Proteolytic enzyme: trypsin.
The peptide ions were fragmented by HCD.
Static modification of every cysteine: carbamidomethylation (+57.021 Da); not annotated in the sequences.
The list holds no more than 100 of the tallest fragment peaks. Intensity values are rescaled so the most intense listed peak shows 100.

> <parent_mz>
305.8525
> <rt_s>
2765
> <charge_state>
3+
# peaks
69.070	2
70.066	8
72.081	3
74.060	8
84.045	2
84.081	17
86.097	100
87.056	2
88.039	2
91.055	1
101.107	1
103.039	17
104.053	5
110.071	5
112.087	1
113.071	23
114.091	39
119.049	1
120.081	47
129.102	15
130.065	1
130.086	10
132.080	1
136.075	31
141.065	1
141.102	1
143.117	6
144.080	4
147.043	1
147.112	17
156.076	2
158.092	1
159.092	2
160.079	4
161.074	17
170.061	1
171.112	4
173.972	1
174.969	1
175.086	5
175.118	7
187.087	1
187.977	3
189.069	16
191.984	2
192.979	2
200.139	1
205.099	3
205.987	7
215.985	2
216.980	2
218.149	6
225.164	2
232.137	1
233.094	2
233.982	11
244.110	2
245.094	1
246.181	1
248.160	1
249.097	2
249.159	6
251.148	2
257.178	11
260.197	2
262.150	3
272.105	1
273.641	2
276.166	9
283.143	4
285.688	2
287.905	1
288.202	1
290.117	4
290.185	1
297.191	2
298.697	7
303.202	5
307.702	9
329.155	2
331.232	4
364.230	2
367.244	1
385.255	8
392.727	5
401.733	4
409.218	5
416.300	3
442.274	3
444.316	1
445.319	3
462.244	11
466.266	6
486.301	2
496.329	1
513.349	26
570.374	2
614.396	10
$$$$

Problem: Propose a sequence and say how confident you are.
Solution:
  LGMTPIRK (almost certain, 98%)

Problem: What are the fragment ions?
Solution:
- 70.066: imm(P)
- 74.060: y1^2
- 84.081: imm(K-NH3)
- 86.097: imm(L/I)
- 101.107: imm(K)
- 104.053: imm(M)
- 112.087: imm(R-NH3)
- 129.102: y1-H2O
- 130.086: y1-NH3
- 143.117: a2
- 147.112: y1
- 171.112: b2
- 200.139: y3-NH3^2
- 257.178: y4^2
- 272.105: internal-GMT-H2O
- 290.117: internal-GMT
- 298.697: y5-H2O^2
- 307.702: y5^2
- 367.244: internal-PIR
- 392.727: y7-H2O^2
- 401.733: y7^2
- 416.300: y3
- 513.349: y4
- 614.396: y5

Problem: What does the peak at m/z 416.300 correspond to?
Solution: At m/z 416.300: y3, corresponding to the last 3 residues (IRK), charge 1+.